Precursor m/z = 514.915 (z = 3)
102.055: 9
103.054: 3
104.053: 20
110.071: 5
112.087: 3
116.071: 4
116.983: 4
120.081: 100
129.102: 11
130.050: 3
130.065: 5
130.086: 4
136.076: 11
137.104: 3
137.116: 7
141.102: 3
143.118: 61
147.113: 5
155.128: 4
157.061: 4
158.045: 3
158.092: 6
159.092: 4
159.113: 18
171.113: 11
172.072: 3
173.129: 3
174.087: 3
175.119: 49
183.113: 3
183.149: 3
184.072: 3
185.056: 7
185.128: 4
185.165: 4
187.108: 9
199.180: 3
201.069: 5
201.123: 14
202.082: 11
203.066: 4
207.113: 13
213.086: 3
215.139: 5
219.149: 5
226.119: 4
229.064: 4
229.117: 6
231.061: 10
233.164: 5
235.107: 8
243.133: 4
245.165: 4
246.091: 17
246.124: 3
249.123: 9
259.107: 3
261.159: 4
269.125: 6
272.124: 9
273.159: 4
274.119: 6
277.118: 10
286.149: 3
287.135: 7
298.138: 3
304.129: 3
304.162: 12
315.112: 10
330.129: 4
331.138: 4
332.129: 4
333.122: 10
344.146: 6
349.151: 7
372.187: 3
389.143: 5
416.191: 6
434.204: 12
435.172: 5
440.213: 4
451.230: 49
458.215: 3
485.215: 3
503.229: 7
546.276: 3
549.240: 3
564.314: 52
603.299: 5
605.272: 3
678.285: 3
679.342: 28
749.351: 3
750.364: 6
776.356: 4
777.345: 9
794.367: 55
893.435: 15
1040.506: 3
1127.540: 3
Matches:
- GIMNSFVN(deam)DIFER (confidence 99%)
Formula: C68H103N17O22S
Share of listed intensity explained: 73%
Backbone bonds with an ion: 10 of 12
Order not shown by the fragments: G1-I2, M3-N4
Peak annotations:
102.055: E immonium
104.053: M immonium
112.087: R-NH3 immonium
120.081: F immonium
143.118: a2
158.092: y1-NH3
171.113: b2
174.087: internal NS-CO
175.119: y1
184.072: internal NS-H2O
201.123: internal DI-CO
202.082: internal NS
203.066: internal N(deam)D-CO
207.113: internal SF-CO
226.119: y3++
229.117: internal DI
231.061: internal N(deam)D
233.164: internal IF-CO
235.107: internal SF
246.091: internal MN
249.123: internal FE-CO
259.107: internal FE-H2O
261.159: internal IF
277.118: internal FE
286.149: y2-H2O
287.135: y2-NH3
304.162: y2
315.112: internal MNS-H2O
330.129: internal VN(deam)D
331.138: internal NSF-H2O
333.122: internal MNS
344.146: internal N(deam)DI
349.151: internal NSF
416.191: b4
434.204: y3-NH3
451.230: y3
485.215: b5-H2O
503.229: b5
564.314: y4
679.342: y5
776.356: y6-H2O
777.345: y6-NH3
794.367: y6
893.435: y7
1040.506: y8
1127.540: y9

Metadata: Sample species: Homo sapiens. Conditions of this sample: material: breast tumour tissue (FFPE) spiked with super-SILAC mix. Fragmentation | HCD.